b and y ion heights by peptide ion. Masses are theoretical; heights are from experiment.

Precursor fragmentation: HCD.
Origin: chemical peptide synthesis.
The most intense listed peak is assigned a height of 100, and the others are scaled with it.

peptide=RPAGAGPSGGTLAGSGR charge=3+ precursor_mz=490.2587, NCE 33
175.119 4 y1
232.140 2 y2
254.161 2 b2
255.643 3 b6^2
280.661 2 y6^2
304.169 4 b7^2
319.172 5 y3
347.685 3 b8^2
376.194 65 y4
382.220 3 b4
404.707 5 b10^2
447.231 100 y5
453.257 12 b5
455.230 7 b11^2
510.278 57 b6
511.773 2 b12^2
560.315 29 y6
661.363 7 y7
694.363 12 b8
718.384 7 y8
751.385 9 b9
775.406 10 y9
808.406 16 b10
862.438 7 y10
909.454 21 b11
1022.538 2 b12

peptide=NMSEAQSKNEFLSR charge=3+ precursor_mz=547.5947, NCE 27
246.091 10 b2
262.151 2 y2
375.235 4 y3
490.762 3 y8^2
522.303 6 y4
554.791 3 y9^2
590.309 16 y10^2
651.346 1 y5
654.831 14 y11^2
698.347 100 y12^2
763.867 8 y13^2
765.389 6 y6
893.484 1 y7
980.516 3 y8

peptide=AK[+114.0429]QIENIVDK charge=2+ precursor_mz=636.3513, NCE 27
147.113 13 y1
262.140 36 y2
314.182 46 b2
361.208 25 y3
442.241 32 b3
456.251 1 b7^2
474.292 7 y4
555.325 13 b4
588.335 19 y5
600.833 33 y9^2
684.367 8 b5
717.378 36 y6
798.410 5 b6
830.462 48 y7
911.495 12 b7
958.520 100 y8
1010.563 12 b8
1125.590 7 b9

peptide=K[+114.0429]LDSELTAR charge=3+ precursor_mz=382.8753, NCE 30
174.106 3 y3^2
175.119 39 y1
230.648 2 y4^2
246.156 21 y2
347.204 100 y3
356.229 7 b2
460.288 58 y4
471.256 12 b3
558.288 12 b4
589.330 7 y5
676.362 11 y6
687.331 21 b5
791.389 3 y7

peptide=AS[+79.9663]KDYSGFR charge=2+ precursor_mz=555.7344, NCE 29
175.119 5 y1
322.187 2 y2
379.209 10 y3
436.717 6 y7^2
466.241 29 y4
629.304 50 y5
744.331 100 y6
872.426 2 y7

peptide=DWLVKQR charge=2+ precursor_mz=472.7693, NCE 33
175.119 59 y1
302.114 69 b2
303.178 15 y2
322.216 14 y5^2
415.198 13 b3
415.256 18 y6^2
431.272 57 y3
530.341 100 y4
643.425 96 y5

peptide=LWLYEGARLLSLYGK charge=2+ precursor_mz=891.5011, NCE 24
204.134 100 y2
300.171 50 b2
367.198 100 y3
567.314 50 y5
741.919 50 y13^2

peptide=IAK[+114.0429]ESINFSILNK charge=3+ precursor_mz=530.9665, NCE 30
147.113 13 y1
185.128 29 b2
244.166 3 y4^2
261.156 49 y2
322.174 3 b5^2
361.216 19 y6^2
374.240 50 y3
378.716 2 b6^2
418.237 4 y7^2
435.738 5 b7^2
487.324 44 y4
509.272 6 b8^2
556.309 7 b4
574.356 100 y5
643.341 27 b5
703.886 23 y11^2
721.424 69 y6
739.404 27 y12^2
756.425 24 b6
835.467 70 y7
870.468 16 b7
948.551 4 y8
1035.583 11 y9
1104.568 2 b9
1164.626 9 y10

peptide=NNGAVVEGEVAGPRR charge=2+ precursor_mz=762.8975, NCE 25
175.119 53 y1
229.093 33 b2
286.115 27 b3
357.152 47 b4
421.236 40 y8^2
456.220 13 b5
648.855 53 y13^2
655.400 27 y6
684.331 40 b7
705.876 20 y14^2
841.464 100 y8
870.395 20 b9
970.506 20 y9
1069.575 27 y10
1168.643 20 y11
1350.676 40 b14

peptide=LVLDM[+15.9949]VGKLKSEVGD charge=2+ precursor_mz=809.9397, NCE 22
213.160 28 b2
290.135 9 y3
326.244 6 b3
419.177 4 y4
441.271 15 b4
506.209 14 y5
589.808 8 y11^2
634.304 13 y6
647.321 13 y12^2
665.376 25 b12^2
687.375 10 b6
703.863 41 y13^2
714.910 100 b13^2
743.421 26 b14^2
747.388 7 y7
753.398 5 y14^2
872.491 7 b8
932.505 18 y9
985.575 11 b9
1031.573 7 y10
1113.670 16 b10
1178.609 11 y11
1406.720 4 y13

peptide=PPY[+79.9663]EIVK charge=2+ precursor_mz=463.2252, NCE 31
147.113 62 y1
195.113 2 b2
246.181 14 y2
359.265 4 y3
414.699 61 y6^2
438.142 6 b3
488.308 3 y4
567.185 63 b4
680.269 100 b5
731.338 8 y5
779.338 46 b6
828.390 89 y6

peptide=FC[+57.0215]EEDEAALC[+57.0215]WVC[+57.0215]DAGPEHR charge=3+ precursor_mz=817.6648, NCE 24
175.119 6 y1
308.106 37 b2
312.178 5 y2
333.670 6 y6^2
437.149 10 b3
471.198 6 y8^2
520.733 2 y9^2
538.273 7 y4
566.192 4 b4
595.295 11 y5
613.772 6 y10^2
666.332 12 y6
693.788 10 y11^2
750.330 12 y12^2
781.359 11 y7
785.848 16 y13^2
821.367 20 y14^2
881.298 2 b7
885.888 14 y15^2
941.389 26 y8
943.401 32 y16^2
952.335 9 b8
1007.923 37 y17^2
1040.458 15 y9
1065.419 4 b9
1072.444 100 y18^2
1152.459 15 y19^2
1225.450 3 b10
1226.537 12 y10
1386.568 7 y11
1499.652 3 y12